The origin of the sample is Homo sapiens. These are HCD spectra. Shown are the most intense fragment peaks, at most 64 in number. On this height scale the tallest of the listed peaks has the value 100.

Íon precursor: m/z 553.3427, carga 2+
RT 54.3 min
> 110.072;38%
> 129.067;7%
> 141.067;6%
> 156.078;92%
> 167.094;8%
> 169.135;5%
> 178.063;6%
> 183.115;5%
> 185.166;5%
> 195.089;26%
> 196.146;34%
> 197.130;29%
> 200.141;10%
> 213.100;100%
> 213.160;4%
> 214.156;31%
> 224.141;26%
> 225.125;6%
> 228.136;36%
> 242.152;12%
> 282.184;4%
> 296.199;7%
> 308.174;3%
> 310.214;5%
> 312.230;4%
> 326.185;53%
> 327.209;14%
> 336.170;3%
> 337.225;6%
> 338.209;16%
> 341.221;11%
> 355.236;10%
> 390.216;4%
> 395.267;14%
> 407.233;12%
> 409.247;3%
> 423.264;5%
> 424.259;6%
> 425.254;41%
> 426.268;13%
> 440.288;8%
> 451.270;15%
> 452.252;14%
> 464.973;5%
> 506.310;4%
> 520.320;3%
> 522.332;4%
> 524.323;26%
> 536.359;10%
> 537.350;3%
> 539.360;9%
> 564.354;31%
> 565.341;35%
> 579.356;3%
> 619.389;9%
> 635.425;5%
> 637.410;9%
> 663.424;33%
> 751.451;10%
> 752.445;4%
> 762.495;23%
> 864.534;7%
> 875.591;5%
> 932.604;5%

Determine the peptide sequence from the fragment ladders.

Taking the precursor at m/z 553.3427 with its charge of 2+, we get a neutral mass of 1104.671 Da.

y ladder, read from the C-terminal end, beginning with water plus a proton (19.018):
y1 156.078: +137.060 = H
y2 213.100: +57.022 = G
y3 326.185: +113.085 = L/I
y4 425.254: +99.069 = V
y5 524.323: +99.069 = V
y6 637.410: +113.087 = L/I
y7 751.451: +114.041 = N
y8 864.534: +113.083 = L/I
Step from the last y ion to MH+: 241.14 = a gap that fits L/I + Q (order open)

From the N-terminus, the b series, with one proton (1.007) as its origin:
b2 242.152: +241.145 = a gap that fits L/I + Q (order open)
b3 355.236: +113.084 = L/I

Sequence with mass gaps: <241.145>LNLVVLGH. Any L could be I.

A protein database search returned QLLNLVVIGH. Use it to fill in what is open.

241.145 = QL (calculated 241.143)
The whole peptide comes to 1104.666 Da, against 1104.671 measured.

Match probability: 99%
Fragment annotation: immonium H = 110.072, y1 = 156.078, int. LV-CO = 185.166, y2-H2O = 195.089, int. LN-CO = 200.141, y2 = 213.100, int. LV = 213.160, a2 = 214.156, b2-H2O = 224.141, b2-NH3 = 225.125, int. LN = 228.136, b2 = 242.152, y3-H2O = 308.174, int. LVV = 312.230, y3 = 326.185, b3-H2O = 337.225, b3-NH3 = 338.209, int. LLN = 341.221, b3 = 355.236, y8-NH3^2+ = 424.259, y4 = 425.254, int. LNLV = 440.288, b4-H2O = 451.270, b4-NH3 = 452.252, y5 = 524.323, b5-H2O = 564.354, b5-NH3 = 565.341, y6 = 637.410, b6-H2O = 663.424, y7 = 751.451, b7-H2O = 762.495, y8 = 864.534, b9-H2O = 932.604